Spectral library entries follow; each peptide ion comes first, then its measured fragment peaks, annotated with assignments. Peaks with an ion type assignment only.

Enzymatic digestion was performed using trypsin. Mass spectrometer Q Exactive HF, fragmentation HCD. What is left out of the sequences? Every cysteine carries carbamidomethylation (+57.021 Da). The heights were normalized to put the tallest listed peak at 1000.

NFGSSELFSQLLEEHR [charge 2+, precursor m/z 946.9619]
[120.08, 91] = imm(F)
[175.12, 304] = y1
[234.12, 582] = a2
[262.12, 450] = b2
[302.11, 120] = b3-NH3
[312.18, 406] = y2
[319.14, 68] = b3
[406.17, 111] = b4
[441.22, 440] = y3
[570.26, 458] = y4
[604.24, 116] = b6-H2O
[605.22, 94] = b6-NH3
[622.25, 83] = b6
[683.35, 363] = y5
[718.31, 78] = b7-NH3
[735.33, 79] = b7
[796.43, 397] = y6
[816.41, 213] = y14++
[889.95, 65] = y15++
[924.48, 224] = y7
[1011.52, 786] = y8
[1158.59, 1000] = y9
[1400.72, 207] = y11
[1487.76, 130] = y12
[1574.79, 88] = y13
[1631.79, 293] = y14
P(correct): 99%

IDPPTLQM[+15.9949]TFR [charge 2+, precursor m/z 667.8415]
[120.08, 33] = imm(F)
[175.12, 44] = y1
[185.09, 19] = int DP-CO
[201.12, 41] = a2
[213.09, 19] = int DP
[229.12, 28] = b2
[296.16, 10] = int PPT
[473.26, 35] = y8-CH4SO++
[505.26, 153] = y8++
[521.79, 328] = y9-CH4SO++
[544.78, 12] = y9-H2O++
[545.27, 31] = y9-NH3++
[553.79, 1000] = y9++
[698.33, 38] = y5
[811.41, 20] = y6
[912.46, 39] = b8
[945.51, 45] = y8-CH4SO
[1009.52, 112] = y8
[1042.57, 23] = y9-CH4SO
[1106.55, 45] = y9
P(correct): 99%

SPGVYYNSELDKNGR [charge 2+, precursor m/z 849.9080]
[136.08, 100] = imm(Y)
[185.09, 104] = b2
[214.12, 117] = a3
[242.11, 814] = b3
[313.19, 769] = a4
[323.17, 137] = b4-H2O
[341.18, 681] = b4
[474.27, 468] = y4
[486.23, 97] = b5-H2O
[504.25, 228] = b5
[589.31, 112] = y5
[757.88, 157] = y13++
[806.39, 392] = y14++
[840.91, 146] = p-H2O++
[918.46, 199] = y8
[1032.51, 425] = y9
[1195.58, 642] = y10
[1358.64, 1000] = y11
[1514.74, 132] = y13
P(correct): 99%